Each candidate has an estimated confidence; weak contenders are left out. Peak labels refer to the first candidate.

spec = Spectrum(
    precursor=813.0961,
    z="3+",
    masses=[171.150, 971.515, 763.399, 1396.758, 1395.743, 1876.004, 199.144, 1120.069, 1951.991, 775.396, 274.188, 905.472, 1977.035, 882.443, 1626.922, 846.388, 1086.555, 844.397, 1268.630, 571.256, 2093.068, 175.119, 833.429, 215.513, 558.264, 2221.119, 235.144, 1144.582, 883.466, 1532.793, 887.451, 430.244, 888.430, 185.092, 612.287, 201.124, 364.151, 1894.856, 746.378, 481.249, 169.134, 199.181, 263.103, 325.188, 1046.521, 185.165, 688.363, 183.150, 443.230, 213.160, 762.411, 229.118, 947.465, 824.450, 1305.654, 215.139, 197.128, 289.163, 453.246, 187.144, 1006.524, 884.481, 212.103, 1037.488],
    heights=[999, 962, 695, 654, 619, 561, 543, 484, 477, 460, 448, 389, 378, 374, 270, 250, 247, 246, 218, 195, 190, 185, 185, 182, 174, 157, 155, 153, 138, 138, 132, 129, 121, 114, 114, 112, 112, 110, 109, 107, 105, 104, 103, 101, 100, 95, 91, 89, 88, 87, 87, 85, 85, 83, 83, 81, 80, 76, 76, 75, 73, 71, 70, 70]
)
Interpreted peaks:
171.150,a2
971.515,y9
1396.758,y13 isotope
1395.743,y13
1876.004,y17
199.144,b2
1120.069,y20++
775.396,y7
274.188,y2
905.472,b8
1977.035,y18
1086.555,y10
175.119,y1
2221.119,y20-H2O
1532.793,y14
887.451,b8-H2O
201.124,internal LD-CO
364.151,internal FDT
169.134,internal PV-CO
263.103,internal FD
1046.521,y19++
185.165,internal LV-CO
688.363,y6
443.230,b4-H2O
213.160,internal LV
229.118,internal LD
197.128,internal PV
Leading candidate: VVFDTPVFHPLVDPVSGELDVR - 0.99
Intensity explained: 59% | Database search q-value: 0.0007 | Protein: AKT-interacting protein (aktip, Q7ZYX1) | Taxon: Danio rerio | Precursor neutral mass: 2436.266 Da | Residues whose order the peaks leave open: P6-F8, P10-V12, P14-V15, G17-D20

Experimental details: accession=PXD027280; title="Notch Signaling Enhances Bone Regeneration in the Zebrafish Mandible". Taxonomy: Danio rerio. Conditions of this sample: material: regenerating mandible tissue. The digest was prepared with trypsin. Measurements were performed with Q Exactive HF as the instrument. Note that fragments of known charge are reported as if singly charged.